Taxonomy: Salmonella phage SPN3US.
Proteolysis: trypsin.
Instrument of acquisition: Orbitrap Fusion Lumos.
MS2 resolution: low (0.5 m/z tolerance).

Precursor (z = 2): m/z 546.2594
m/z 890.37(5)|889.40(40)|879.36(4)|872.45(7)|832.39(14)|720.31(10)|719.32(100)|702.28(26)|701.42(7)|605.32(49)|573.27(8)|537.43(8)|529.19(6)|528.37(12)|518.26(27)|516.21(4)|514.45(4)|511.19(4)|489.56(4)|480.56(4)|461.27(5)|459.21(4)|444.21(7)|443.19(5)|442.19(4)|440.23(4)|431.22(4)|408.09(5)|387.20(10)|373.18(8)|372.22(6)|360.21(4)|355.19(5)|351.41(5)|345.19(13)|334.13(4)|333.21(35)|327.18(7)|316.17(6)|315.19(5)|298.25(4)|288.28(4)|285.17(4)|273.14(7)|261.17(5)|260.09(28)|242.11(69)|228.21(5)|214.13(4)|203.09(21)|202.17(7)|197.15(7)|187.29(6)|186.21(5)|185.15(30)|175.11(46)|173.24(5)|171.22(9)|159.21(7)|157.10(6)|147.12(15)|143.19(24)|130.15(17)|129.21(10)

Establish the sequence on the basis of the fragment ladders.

Precursor m/z = 546.2594, charge = 2+, neutral mass = 1090.504 Da.

y series from the C-terminal end, starting value H2O + H+ (19.018):
y1 147.12: +128.10 = K/Q
y2 333.21: +186.09 = W
y3 461.27: +128.06 = K/Q
y4 518.26: +56.99 = G
y5 605.32: +87.06 = S
y6 719.32: +114.00 = N
y7 832.39: +113.07 = L/I
y8 889.40: +57.01 = G
Step from the final y ion to the whole peptide (MH+): 202.11 = tentatively A + M, or D + S, or T + T, order unknown

b series, N-terminal residue first, counted from a proton (1.007):
b2 203.09: +202.08 = tentatively A + M, or D + S, or T + T, order unknown
b3 260.09: +57.00 = G
b4 373.18: +113.09 = L/I

What the steps support is [202.08]GLNSG(K/Q)W(K/Q); they leave the rest open. L is written for L/I.

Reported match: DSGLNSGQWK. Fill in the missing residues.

DS weighs 202.059, for the gap of 202.08.
The peptide's calculated mass is 1090.504 Da.

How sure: 99%
Peak annotations: {"147.12": "y1", "333.21": "y2", "461.27": "y3", "518.26": "y4", "605.32": "y5", "719.32": "y6", "360.21": "y6^2", "832.39": "y7", "889.40": "y8", "203.09": "b2", "260.09": "b3", "373.18": "b4", "129.21": "y1-18", "130.15": "y1-17", "315.19": "y2-18", "316.17": "y2-17", "444.21": "y3-17", "701.42": "y6-18", "702.28": "y6-17", "872.45": "y8-17", "185.15": "b2-18", "242.11": "b3-18", "355.19": "b4-18", "175.11": "a2", "345.19": "a4", "459.21": "a5", "537.43": "prec-18^2", "159.21": "imm W", "720.31": "y6 M+1", "890.37": "y8 M+1"}